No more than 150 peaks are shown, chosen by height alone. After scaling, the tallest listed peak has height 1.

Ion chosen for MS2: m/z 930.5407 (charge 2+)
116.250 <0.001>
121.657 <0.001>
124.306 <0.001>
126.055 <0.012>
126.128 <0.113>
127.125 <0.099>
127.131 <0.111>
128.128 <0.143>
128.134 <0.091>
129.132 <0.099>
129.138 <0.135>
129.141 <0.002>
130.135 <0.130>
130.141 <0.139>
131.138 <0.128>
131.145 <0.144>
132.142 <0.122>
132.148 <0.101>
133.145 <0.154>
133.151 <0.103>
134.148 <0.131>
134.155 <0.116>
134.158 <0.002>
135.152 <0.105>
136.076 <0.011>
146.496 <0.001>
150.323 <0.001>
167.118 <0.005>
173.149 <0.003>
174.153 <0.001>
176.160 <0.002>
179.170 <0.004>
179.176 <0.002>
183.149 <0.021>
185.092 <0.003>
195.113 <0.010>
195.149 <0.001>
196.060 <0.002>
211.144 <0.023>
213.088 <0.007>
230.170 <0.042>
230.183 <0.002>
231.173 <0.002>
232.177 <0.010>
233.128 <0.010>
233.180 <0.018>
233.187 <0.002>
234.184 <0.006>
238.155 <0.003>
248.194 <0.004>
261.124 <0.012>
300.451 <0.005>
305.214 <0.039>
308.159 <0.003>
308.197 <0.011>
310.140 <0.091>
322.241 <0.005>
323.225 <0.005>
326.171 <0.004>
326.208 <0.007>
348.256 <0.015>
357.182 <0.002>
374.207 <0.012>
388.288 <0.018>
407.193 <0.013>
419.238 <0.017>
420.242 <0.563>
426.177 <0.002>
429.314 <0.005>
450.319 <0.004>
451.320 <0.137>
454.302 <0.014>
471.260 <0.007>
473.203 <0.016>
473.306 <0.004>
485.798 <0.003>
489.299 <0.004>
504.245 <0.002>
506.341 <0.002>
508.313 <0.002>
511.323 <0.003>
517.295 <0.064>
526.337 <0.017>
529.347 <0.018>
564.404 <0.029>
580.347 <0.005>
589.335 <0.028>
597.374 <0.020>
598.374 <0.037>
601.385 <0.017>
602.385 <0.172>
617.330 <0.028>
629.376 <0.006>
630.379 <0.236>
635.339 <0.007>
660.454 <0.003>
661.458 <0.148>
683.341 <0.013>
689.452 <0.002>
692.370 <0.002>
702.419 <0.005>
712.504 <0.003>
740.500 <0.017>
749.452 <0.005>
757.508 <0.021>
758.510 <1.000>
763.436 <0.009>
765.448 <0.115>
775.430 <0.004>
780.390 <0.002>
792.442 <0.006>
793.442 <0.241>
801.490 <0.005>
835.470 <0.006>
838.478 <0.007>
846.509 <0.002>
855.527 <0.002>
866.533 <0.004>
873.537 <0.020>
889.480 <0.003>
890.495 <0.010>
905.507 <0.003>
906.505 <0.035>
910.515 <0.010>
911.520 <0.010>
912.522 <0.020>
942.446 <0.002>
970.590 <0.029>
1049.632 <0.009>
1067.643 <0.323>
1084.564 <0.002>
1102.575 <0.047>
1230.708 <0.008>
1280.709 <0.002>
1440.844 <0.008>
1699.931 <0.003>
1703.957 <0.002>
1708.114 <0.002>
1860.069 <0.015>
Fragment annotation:
451.320 → y1
564.404 → y2
661.458 → y3
758.510 → y4
873.537 → y5
970.590 → y6
485.798 → y6++
1067.643 → y7
1230.708 → y8
1440.844 → y10
420.242 → b1
517.295 → b2
630.379 → b3
793.442 → b4
890.495 → b5
1102.575 → b7
740.500 → y4-H2O
855.527 → y5-H2O
1049.632 → y7-H2O
775.430 → b4-H2O
1084.564 → b7-H2O
489.299 → a2
602.385 → a3
765.448 → a4
1860.069 → precursor
167.118 → internal-PP-CO
183.149 → internal-PI-CO
185.092 → internal-PD-CO
195.113 → internal-PP
211.144 → internal-PI
213.088 → internal-PD
233.128 → internal-YP-CO
261.124 → internal-YP
308.197 → internal-PPI
310.140 → internal-PPD
374.207 → internal-PIY
407.193 → internal-PPDP
471.260 → internal-PIYP
473.203 → internal-YPPD
504.245 → internal-PPDPP
617.330 → internal-PPDPPI
683.341 → internal-PIYPPD
136.076 → imm Y
305.214 → tag ion
126.128 → reporter
127.125 → reporter
127.131 → reporter
128.128 → reporter
128.134 → reporter
129.132 → reporter
129.138 → reporter
129.141 → reporter
130.135 → reporter
130.141 → reporter
131.138 → reporter
131.145 → reporter
132.142 → reporter
132.148 → reporter
133.145 → reporter
133.151 → reporter
134.148 → reporter
134.155 → reporter
134.158 → reporter
135.152 → reporter
Suggested sequence: [TMTpro]-DPIYPPDPPIK[TMTpro]
P(correct): 99%
Monoisotopic mass: 1859.0690 Da | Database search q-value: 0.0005 | Protein: Titin (TTN, Q8WZ42) | Position in protein: 16934-16944 | Residues the ladder does not order: none

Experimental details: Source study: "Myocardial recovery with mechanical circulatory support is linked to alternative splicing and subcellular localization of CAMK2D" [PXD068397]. organism=Homo sapiens. Protease: trypsin. Acquired on Q Exactive HF-X. Note that fragments of known charge are reported as if singly charged.